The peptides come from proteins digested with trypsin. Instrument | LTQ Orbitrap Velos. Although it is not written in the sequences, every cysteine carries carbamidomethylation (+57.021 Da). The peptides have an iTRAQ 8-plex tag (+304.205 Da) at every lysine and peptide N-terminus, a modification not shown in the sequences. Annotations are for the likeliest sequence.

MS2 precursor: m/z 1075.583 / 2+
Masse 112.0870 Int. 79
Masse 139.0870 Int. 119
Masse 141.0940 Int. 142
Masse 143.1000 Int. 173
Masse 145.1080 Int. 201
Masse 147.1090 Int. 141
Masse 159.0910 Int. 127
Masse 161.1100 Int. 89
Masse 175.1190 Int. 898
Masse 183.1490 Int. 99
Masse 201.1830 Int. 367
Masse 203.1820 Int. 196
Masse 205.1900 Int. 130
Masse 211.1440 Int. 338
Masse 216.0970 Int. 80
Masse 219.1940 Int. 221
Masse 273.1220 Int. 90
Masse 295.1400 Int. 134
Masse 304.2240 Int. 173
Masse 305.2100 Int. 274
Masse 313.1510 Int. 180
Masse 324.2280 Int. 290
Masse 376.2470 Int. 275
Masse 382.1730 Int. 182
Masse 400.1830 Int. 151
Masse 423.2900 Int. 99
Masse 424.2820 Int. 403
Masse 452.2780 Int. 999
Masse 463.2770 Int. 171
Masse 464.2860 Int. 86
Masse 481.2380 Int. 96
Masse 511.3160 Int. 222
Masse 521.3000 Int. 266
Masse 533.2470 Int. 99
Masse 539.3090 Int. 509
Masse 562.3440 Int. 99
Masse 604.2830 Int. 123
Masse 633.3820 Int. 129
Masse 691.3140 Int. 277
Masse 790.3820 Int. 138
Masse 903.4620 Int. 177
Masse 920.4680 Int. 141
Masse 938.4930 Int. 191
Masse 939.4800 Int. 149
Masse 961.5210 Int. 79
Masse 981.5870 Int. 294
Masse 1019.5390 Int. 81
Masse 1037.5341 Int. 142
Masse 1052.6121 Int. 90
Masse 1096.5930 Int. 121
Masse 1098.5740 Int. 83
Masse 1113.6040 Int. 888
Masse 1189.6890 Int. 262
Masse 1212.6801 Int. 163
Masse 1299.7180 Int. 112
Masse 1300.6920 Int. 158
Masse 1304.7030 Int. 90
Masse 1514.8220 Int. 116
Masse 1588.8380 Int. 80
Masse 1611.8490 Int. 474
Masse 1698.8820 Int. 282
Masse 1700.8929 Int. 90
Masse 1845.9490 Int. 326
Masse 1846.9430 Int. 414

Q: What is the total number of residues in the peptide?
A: Number of residues: 17.

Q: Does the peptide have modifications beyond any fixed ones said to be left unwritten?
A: No, nothing to report.

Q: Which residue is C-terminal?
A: Arginine, R.

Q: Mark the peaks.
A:
ion	m/z
imm R-NH3	112.0870
imm W	159.0910
y(1)	175.1190
int PL-CO	183.1490
int PL	211.1440
int SQ	216.0970
y(2)-NH3	273.1220
int PSQ-H2O	295.1400
tag ion	305.2100
int PSQ	313.1510
int PLI	324.2280
int SPSQ	400.1830
a(1)	424.2820
b(1)	452.2780
a(2)	511.3160
b(2)-H2O	521.3000
y(4)	533.2470
b(2)	539.3090
y(5)	604.2830
y(6)	691.3140
y(7)	790.3820
y(8)	903.4620
b(6)-H2O	920.4680
b(6)	938.4930
b(7)-H2O	1019.5390
y(10)-NH3	1096.5930
y(10)	1113.6040
y(11)	1212.6801
y(12)	1299.7180
y(14)	1514.8220
y(15)	1611.8490
y(16)	1698.8820

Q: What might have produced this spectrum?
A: FSPSQSVPLIVSAGWDR
ID confidence: high